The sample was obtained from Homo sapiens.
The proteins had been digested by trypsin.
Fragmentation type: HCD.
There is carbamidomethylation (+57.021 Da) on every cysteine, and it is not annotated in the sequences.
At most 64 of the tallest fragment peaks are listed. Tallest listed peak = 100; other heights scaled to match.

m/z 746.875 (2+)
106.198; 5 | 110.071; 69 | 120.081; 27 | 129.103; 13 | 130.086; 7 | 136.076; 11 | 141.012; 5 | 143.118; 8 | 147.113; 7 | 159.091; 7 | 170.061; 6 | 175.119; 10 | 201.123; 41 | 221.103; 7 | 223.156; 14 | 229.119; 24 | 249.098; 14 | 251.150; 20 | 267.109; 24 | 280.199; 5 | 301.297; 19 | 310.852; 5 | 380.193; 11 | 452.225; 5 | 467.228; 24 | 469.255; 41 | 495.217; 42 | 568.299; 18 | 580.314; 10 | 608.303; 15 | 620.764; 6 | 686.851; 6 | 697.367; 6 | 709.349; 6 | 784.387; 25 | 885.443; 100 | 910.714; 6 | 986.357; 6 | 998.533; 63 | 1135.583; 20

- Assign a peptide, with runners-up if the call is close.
  1. DIEHLTSLDFFR 99%

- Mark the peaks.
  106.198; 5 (?) | 110.071; 69 (Imm-H) | 120.081; 27 (Imm-F) | 129.103; 13 (?) | 130.086; 7 (?) | 136.076; 11 (?) | 141.012; 5 (?) | 143.118; 8 (?) | 147.113; 7 (?) | 159.091; 7 (?) | 170.061; 6 (?) | 175.119; 10 (y1) | 201.123; 41 (a2) | 221.103; 7 (?) | 223.156; 14 (HL-CO internal) | 229.119; 24 (b2) | 249.098; 14 (EH-H2O internal) | 251.150; 20 (HL internal) | 267.109; 24 (EH internal) | 280.199; 5 (?) | 301.297; 19 (?) | 310.852; 5 (?) | 380.193; 11 (IEH internal) | 452.225; 5 (y3-NH3) | 467.228; 24 (a4) | 469.255; 41 (y3) | 495.217; 42 (b4) | 568.299; 18 (y9^2) | 580.314; 10 (?) | 608.303; 15 (b5) | 620.764; 6 (?) | 686.851; 6 (?) | 697.367; 6 (y5) | 709.349; 6 (b6) | 784.387; 25 (y6) | 885.443; 100 (y7) | 910.714; 6 (?) | 986.357; 6 (?) | 998.533; 63 (y8) | 1135.583; 20 (y9)

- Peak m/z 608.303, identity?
  Ion b5 is the peak at m/z 608.303: the first 5 residues (DIEHL), charge 1+.

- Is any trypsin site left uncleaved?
  No, none.

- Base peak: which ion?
  Identity of m/z 885.443: y7 - the last 7 residues (TSLDFFR), charge 1+.